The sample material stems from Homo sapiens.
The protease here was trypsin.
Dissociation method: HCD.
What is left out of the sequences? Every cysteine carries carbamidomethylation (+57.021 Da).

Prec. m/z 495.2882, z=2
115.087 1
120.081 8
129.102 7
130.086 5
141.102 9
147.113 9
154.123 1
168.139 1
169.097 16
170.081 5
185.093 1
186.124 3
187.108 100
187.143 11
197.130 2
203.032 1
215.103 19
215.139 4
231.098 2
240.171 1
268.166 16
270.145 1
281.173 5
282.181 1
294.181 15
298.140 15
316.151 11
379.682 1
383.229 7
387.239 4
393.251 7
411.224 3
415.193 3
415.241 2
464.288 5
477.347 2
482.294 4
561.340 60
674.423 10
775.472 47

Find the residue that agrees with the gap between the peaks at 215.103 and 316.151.
The spacing comes out at 101.048. That corresponds to threonine (T), residue mass 101.048.

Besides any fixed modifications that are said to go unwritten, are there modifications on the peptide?
Yes, the peptide carries deamidation on N1.

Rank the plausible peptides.
N[+0.9840]VTLPAVFK, confident

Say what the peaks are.
* 120.081 = Imm-F
* 129.102 = y1-H2O
* 130.086 = y1-NH3
* 141.102 = int(PA-CO)
* 147.113 = y1
* 169.097 = int(PA)
* 187.108 = a2
* 187.143 = int(TL-CO)
* 197.130 = int(TL-H2O)
* 215.103 = b2
* 215.139 = int(TL)
* 268.166 = int(PAV)
* 281.173 = y5 2+
* 282.181 = int(LPA)
* 294.181 = y2
* 298.140 = b3-H2O
* 316.151 = b3
* 383.229 = int(TLPA)
* 393.251 = y3
* 411.224 = b4-H2O
* 464.288 = y4
* 561.340 = y5
* 674.423 = y6
* 775.472 = y7

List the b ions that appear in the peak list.
b2 and b3.

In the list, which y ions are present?
y1, y2, y3, y4, y5, y6 and y7.

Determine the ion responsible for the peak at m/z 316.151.
You are looking at b3 at m/z 316.151, which corresponds to the first 3 residues (NVT), charge 1+.

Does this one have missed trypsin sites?
Missed sites: 0.